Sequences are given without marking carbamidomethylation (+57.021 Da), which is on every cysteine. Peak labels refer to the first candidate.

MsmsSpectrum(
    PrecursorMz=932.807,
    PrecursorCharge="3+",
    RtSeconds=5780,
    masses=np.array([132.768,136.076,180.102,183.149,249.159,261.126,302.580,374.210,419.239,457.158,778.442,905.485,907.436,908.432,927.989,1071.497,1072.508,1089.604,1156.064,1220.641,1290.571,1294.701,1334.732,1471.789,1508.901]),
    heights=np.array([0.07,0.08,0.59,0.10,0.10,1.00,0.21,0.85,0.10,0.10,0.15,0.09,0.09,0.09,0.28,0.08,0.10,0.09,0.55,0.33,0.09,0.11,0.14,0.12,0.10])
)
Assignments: 419.239 = y3 +PFR | 905.485 = y9 | 1089.604 = y11 +IA | 1220.641 = y12 +M | 261.126 = b2 +IM[Oxidation] | 374.210 = b3 +L | 457.158 = int(PEDD)
ID: IM[Oxidation]LLPEDDPNATHIMIATGTGVAPFR 60% / something else 40%
Observed mass: 2795.399 Da

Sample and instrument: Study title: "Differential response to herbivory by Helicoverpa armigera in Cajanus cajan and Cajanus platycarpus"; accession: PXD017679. Source species: Cajanus cajan. Proteins were cut into peptides with trypsin. The measurements were made on Q Exactive HF.